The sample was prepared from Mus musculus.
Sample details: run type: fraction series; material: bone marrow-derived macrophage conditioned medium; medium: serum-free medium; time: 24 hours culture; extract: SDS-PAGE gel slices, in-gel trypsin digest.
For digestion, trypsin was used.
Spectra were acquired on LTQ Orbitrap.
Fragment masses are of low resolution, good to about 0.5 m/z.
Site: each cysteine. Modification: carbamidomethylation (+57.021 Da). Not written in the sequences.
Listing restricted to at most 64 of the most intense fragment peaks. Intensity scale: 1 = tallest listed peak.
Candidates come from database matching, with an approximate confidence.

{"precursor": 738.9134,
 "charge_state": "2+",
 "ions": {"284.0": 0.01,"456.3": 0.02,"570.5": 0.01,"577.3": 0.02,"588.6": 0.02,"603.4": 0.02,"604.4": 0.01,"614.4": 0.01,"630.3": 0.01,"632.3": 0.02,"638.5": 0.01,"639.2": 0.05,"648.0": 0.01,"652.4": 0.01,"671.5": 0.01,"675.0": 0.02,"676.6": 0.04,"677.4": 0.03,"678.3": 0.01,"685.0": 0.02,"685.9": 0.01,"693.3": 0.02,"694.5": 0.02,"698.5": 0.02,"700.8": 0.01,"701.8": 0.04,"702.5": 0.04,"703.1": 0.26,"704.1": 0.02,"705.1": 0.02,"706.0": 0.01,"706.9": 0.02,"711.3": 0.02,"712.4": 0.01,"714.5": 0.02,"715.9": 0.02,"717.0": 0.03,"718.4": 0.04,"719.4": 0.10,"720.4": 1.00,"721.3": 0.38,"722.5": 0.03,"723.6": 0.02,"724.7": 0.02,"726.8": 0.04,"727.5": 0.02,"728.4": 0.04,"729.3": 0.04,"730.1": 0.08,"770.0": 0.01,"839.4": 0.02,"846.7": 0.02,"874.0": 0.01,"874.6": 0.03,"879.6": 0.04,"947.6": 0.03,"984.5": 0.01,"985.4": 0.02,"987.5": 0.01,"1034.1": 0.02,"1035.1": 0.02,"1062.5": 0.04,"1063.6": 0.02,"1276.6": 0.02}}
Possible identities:
1) SLTLDTKDLTIEK (good, 90%)
Modifications: none
Chemical formula: C64H113N15O24
Calculated mass: 1475.8083 Da
Precursor error: +2.7 ppm
Share of listed intensity explained: 8%
Backbone bonds with an ion: 4 of 12
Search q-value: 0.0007
From protein: Leukotriene A-4 hydrolase (Lta4h, P24527)
Order not fixed by the main ion series: S1-L4, T6-K7, L9-K13
Interpreted peaks: 718.4: y6, 730.1: precursor-H2O²⁺, 874.6: b8, 947.6: y8, 1062.5: y9, 1063.6: y9+i